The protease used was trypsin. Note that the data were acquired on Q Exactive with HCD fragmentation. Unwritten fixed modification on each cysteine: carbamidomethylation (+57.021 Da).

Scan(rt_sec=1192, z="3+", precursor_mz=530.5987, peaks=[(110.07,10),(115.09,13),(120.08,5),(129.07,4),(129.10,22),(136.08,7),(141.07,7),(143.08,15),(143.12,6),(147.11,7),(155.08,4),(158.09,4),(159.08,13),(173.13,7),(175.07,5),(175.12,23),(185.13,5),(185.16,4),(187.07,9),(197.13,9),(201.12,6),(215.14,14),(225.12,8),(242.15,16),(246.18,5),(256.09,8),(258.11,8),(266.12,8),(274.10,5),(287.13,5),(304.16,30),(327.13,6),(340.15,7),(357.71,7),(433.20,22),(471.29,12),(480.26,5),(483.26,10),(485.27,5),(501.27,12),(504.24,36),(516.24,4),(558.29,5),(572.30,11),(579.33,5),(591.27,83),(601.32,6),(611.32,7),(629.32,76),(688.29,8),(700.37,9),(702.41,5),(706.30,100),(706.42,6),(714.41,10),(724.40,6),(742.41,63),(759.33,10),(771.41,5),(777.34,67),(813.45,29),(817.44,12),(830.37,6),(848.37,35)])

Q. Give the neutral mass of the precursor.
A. First m/z − 1.00728, then × 3: 1588.774 Da.

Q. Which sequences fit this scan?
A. SGDKLAGIAADSAEER
How sure: 0.99

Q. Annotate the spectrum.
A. 706.30 y_6; 591.27 y_5; 629.32 b_7; 777.34 y_7; 742.41 b_8; 504.24 y_4; 848.37 y_8; 304.16 y_2; 813.45 b_9; 175.12 y_1; 433.20 y_3; 242.15 internal LAG; 143.08 internal AA; 115.09 internal AA-CO; 159.08 internal SA; 501.27 b_5; 572.30 b_6; 714.41 a_8; 483.26 b_5-H2O; 759.33 y_7-H2O; 187.07 internal AD; 258.11 internal AAD; 256.09 internal ADS-H2O; 688.29 y_6-H2O; 611.32 b_7-H2O; 141.07 internal SA-H2O; 724.40 b_8-H2O; 185.13 internal LA; 274.10 internal ADS; 287.13 y_2-NH3; 158.09 y_1-NH3; 129.07 internal AG

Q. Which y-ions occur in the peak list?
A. y1, y2, y3, y4, y5, y6, y7 and y8.

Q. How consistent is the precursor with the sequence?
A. Theoretical m/z = 530.5970, thus error = +3.1 ppm.